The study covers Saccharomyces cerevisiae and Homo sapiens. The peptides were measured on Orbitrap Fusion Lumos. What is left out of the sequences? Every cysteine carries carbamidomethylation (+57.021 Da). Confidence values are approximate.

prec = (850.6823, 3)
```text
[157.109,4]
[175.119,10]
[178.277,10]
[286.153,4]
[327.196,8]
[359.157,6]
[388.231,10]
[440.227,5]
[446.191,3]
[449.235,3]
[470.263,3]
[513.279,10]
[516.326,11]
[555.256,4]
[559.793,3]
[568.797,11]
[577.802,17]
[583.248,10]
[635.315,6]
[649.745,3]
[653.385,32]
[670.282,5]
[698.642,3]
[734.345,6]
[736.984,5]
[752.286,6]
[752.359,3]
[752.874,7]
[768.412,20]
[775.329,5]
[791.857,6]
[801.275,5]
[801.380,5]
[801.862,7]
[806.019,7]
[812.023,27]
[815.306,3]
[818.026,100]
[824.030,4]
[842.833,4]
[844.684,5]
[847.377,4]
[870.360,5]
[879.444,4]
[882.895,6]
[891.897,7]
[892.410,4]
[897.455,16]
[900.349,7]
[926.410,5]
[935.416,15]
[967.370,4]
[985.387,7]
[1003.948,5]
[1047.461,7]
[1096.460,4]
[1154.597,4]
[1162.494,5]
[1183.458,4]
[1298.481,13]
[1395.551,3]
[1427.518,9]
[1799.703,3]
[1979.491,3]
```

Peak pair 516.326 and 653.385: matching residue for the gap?
The residue matching the gap of 137.059 is histidine (H), residue mass 137.059.

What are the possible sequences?
1. KDDSHSAEDS(+79.97)EDEKEDHKNVR: high

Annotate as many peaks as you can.
prec-H3PO4+++ (818.026); y5 (653.385); y6 (768.412); y9++ (577.802); y7 (897.455); y16-H3PO4++ (935.416); b12-H3PO4 (1298.481); y9-H2O++ (568.797); y4 (516.326); y1 (175.119); b5 (583.248); y8++ (513.279); y3 (388.231); b13-H3PO4 (1427.518); y5++ (327.196); y15-H3PO4++ (891.897); b9 (985.387); y18-H3PO4++ (1047.461); b16-H3PO4++ (900.349); y12-H3PO4++ (734.345); b3 (359.157); y13-H3PO4++ (791.857); y10++ (635.315); y20-H3PO4++ (1162.494); b8 (870.360); y17-H3PO4++ (1003.948); y7-H2O++ (440.227); b6 (670.282); prec-H2O+++ (844.684); y18++ (1096.460); a5 (555.256); y15-H3PO4++ 13C (892.410); b11-H3PO4 (1183.458); y7-H2O (879.444); b9-H2O (967.370); y9 (1154.597); b15-H3PO4++ (842.833); y1-H2O (157.109); b12-H3PO4++ (649.745); b16-H3PO4 (1799.703); y7++ (449.235); b4 (446.191)

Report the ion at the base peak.
The peak at m/z 818.026 is prec-H3PO4+++: the whole peptide after loss of phosphoric acid.

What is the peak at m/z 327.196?
m/z: 327.196 | Ion: y5++ | Description: the last 5 residues (HKNVR), charge 2+